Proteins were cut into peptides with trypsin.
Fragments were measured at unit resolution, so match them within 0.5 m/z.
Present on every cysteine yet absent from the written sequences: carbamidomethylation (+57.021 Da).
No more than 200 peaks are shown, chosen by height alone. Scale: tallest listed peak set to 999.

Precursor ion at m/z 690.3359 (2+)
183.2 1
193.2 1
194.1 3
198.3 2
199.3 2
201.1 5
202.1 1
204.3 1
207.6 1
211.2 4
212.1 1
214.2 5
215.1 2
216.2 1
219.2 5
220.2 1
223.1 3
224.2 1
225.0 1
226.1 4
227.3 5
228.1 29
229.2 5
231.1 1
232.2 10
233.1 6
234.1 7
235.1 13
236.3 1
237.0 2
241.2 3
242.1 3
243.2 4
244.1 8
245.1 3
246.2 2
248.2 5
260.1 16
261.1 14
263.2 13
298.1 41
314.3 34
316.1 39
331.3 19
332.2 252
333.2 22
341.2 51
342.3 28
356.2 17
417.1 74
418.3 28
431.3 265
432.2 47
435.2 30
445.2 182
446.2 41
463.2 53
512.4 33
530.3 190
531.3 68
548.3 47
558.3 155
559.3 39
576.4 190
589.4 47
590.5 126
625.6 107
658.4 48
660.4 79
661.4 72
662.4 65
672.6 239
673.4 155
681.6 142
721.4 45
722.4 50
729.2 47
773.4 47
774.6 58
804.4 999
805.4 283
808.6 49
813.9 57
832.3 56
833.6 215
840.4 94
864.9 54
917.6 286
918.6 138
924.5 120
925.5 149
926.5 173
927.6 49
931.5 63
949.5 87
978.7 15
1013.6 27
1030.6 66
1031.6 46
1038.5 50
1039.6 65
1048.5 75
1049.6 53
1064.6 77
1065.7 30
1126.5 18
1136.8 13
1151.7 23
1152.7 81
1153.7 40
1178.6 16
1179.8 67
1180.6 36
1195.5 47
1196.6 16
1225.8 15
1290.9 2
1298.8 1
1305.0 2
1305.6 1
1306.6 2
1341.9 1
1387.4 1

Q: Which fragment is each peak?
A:
332.2,y2
431.3,y3
530.3,y4
804.4,y6
917.6,y7
1064.6,y8
1179.8,y9
590.5,y9++
316.1,b3
463.2,b4
576.4,b5
949.5,b8
1048.5,b9
1195.5,b10
314.3,y2-H2O
512.4,y4-H2O
298.1,b3-H2O
445.2,b4-H2O
558.3,b5-H2O
832.3,b7-H2O
931.5,b8-H2O
1030.6,b9-H2O
435.2,a4
548.3,a5
681.6,precursor-H2O++
432.2,y3 isotope
446.2,b4-H2O isotope
531.3,y4 isotope
559.3,b5-H2O isotope
805.4,y6 isotope
918.6,y7 isotope
1049.6,b9 isotope
1065.7,y8 isotope
1180.6,y9 isotope
1196.6,b10 isotope

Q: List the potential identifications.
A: EADFINCVVFR[Label:13C(6)15N(4)] (confidence 0.99)

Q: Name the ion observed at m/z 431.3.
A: The peak at m/z 431.3 is the ion y3, which here means the last 3 residues (VFR), charge 1+.

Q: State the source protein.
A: Single-stranded DNA-binding protein (NWMN_0358, A0A0H3K684), residues 45 to 55.

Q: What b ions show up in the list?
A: b3, b4, b5, b8, b9 and b10.

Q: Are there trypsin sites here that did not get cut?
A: None.